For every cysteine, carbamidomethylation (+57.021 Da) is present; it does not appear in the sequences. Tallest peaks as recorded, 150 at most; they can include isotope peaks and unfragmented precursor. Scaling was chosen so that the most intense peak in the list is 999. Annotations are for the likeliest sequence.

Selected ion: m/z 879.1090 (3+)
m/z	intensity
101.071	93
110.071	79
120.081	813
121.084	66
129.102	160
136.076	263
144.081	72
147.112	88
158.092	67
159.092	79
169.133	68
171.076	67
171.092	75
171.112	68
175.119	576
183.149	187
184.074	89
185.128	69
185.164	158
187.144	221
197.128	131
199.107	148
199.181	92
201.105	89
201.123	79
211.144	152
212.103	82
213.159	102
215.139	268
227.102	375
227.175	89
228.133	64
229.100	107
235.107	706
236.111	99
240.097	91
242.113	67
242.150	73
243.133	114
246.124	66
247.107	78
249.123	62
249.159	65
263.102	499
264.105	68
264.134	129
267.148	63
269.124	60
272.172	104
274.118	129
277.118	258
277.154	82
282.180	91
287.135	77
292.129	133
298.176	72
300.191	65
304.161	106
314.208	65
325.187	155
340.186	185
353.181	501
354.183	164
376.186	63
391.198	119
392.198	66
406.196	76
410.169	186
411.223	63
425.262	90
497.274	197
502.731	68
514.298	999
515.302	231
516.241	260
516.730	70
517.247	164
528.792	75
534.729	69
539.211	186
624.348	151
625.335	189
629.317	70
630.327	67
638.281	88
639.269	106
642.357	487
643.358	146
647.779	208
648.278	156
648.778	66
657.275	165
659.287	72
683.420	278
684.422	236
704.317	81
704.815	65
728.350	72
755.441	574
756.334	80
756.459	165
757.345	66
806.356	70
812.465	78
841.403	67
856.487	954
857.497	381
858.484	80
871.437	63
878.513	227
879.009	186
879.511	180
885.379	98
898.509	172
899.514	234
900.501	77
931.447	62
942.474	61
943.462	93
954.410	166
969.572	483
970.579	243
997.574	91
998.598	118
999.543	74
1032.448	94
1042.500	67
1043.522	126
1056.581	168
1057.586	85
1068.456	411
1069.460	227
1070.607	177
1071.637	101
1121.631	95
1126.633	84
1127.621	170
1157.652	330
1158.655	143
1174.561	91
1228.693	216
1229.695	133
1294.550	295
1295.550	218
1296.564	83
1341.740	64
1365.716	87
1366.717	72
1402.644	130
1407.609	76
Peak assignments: Imm-Q = 101.071, Imm-F = 120.081, Imm-F 13C = 121.084, y1-NH3 = 158.092, y1 = 175.119, int PI-CO = 183.149, int IA = 185.128, int TL-CO = 187.144, int TL-H2O = 197.128, int PE-CO = 199.107, int PI = 211.144, int NP = 212.103, int TL = 215.139, int PE = 227.102, a2 = 235.107, a2 13C = 236.111, int LQ = 242.150, int EI = 243.133, int FE-CO = 249.123, b2 = 263.102, b2 13C = 264.105, int FE = 277.118, y2-NH3 = 287.135, y2 = 304.161, int PEI = 340.186, int FEV = 376.186, b3 = 410.169, int PEIA = 411.223, y4-NH3 = 497.274, y4 = 514.298, y4 13C = 515.302, b8 2+ = 534.729, b4 = 539.211, y5-H2O = 624.348, y5-NH3 = 625.335, b5 = 638.281, b10-NH3 2+ = 639.269, y5 = 642.357, y5 13C = 643.358, b10 2+ = 647.779, b10 2+ 13C = 648.278, b10 2+ 13C2 = 648.778, b11 2+ = 704.317, b11 2+ 13C = 704.815, y6 = 755.441, y7 = 856.487, y7 13C = 857.497, b7 = 954.410, y8 = 969.572, y8 13C = 970.579, b8 = 1068.456, b8 13C = 1069.460, y10 = 1157.652, y10 13C = 1158.655, y11 = 1228.693, y11 13C = 1229.695, b10 = 1294.550, b10 13C = 1295.550, b10 13C2 = 1296.564
Candidates, best first:
- DFFEVCRNPEIASTLTLQPIER	very strong
PTMs: only the fixed ones | Formula: C116H183N31O37S | Precursor error: -2.3 ppm | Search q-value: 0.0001 | From protein: Uroporphyrinogen decarboxylase (NCU02771, Q7SE23) | Position in protein: 77-98 | Species: Neurospora crassa | Observed mass: 2634.305 Da | Order taken from the database: D1-F2, C6-R7, P9-E10, S13-T14, P19-I20

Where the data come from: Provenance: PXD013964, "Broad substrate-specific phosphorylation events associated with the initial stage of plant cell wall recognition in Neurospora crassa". The sample was prepared from Neurospora crassa. Sample details: strain: FGSC 2489; genotype: wild type; medium: Vogel's salts, pre-grown on 2% sucrose; treatment: glucomannodextrins; dose: 2 mM; time: 2 minute. enzyme=trypsin. These spectra were measured on Q Exactive.